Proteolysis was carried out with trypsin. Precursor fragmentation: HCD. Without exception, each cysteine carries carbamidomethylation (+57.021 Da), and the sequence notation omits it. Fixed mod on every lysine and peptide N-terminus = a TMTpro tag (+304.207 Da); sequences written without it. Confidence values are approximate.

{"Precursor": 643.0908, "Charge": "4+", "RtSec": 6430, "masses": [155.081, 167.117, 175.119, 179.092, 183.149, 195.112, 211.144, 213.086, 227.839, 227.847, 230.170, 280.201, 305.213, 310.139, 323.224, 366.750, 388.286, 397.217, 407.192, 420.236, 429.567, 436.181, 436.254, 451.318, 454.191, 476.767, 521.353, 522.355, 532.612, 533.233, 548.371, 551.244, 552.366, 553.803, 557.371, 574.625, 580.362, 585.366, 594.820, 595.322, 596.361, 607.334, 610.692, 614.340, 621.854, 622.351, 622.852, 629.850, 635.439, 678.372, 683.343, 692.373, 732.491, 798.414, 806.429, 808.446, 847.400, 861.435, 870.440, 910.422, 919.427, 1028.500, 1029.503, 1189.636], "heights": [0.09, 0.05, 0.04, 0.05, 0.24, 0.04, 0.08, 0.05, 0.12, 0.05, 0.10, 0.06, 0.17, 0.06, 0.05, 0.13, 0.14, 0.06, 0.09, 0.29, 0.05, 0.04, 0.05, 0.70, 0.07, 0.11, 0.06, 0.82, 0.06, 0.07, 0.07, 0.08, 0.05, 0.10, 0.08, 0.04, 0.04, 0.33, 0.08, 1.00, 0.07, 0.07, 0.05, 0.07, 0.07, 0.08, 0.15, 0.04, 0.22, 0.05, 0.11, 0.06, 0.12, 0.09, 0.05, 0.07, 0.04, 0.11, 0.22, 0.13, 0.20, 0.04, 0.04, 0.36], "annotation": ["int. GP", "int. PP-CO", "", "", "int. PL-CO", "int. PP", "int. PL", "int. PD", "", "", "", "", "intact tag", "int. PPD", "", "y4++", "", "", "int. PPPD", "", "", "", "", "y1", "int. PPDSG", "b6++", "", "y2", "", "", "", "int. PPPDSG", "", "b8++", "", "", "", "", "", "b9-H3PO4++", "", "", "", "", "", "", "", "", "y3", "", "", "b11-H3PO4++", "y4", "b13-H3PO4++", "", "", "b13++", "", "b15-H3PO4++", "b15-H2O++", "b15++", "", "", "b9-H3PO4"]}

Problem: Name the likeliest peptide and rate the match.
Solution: HERPAGPGT(ph)PPPDSGPLAK
How sure: near certain, 99%
Could also be: n/a

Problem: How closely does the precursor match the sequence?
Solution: -0.2 ppm, based on a calculated m/z of 643.0909.